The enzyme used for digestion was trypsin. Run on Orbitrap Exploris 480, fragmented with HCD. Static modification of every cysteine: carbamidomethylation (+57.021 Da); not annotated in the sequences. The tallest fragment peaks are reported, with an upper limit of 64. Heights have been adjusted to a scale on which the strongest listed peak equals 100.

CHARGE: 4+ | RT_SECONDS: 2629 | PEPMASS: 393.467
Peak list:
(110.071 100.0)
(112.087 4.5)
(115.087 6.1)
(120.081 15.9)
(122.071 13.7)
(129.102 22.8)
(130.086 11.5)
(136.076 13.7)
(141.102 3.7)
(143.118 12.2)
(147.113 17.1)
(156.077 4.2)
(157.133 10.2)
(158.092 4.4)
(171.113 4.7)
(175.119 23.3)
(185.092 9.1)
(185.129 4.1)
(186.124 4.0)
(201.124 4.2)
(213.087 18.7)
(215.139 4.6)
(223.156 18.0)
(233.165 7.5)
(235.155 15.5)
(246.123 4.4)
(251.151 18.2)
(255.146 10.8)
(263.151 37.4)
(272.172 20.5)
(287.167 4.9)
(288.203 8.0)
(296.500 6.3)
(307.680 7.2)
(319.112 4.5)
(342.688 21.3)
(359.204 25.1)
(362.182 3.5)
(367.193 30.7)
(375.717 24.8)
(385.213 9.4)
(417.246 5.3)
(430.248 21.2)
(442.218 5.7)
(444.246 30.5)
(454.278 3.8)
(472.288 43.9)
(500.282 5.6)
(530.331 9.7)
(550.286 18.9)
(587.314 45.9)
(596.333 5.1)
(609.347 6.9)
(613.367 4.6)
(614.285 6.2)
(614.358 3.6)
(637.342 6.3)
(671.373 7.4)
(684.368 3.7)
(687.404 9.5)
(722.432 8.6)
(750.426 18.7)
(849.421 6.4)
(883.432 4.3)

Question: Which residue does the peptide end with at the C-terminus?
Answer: Arginine [R].

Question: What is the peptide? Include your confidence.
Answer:
- HLETLRHPDLSPR (99%)

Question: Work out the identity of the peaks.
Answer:
y1	175.119
y2	272.172
y3	359.204
y4	472.288
y5	587.314
y6	684.368
y6^2	342.688
y10^2	596.333
b2	251.151
b6	750.426
b6^2	375.717
b7^2	444.246
b7^3	296.500
b9^2	550.286
b9^3	367.193
y1-NH3	158.092
y2-NH3	255.146
y4-H2O	454.278
b3-H2O	362.182
a2	223.156
a6	722.432
internal SP	185.092
internal LS	201.124
internal PD	213.087
internal TL	215.139
internal ETLR	500.282
imm H	110.071
imm R-NH3	112.087

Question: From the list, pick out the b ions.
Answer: b2, b6, b7 and b9.

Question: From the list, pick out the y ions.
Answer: y1, y2, y3, y4, y5, y6 and y10.

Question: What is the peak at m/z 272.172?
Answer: The annotation at m/z 272.172 is y2, which stands for the last 2 residues (PR), charge 1+.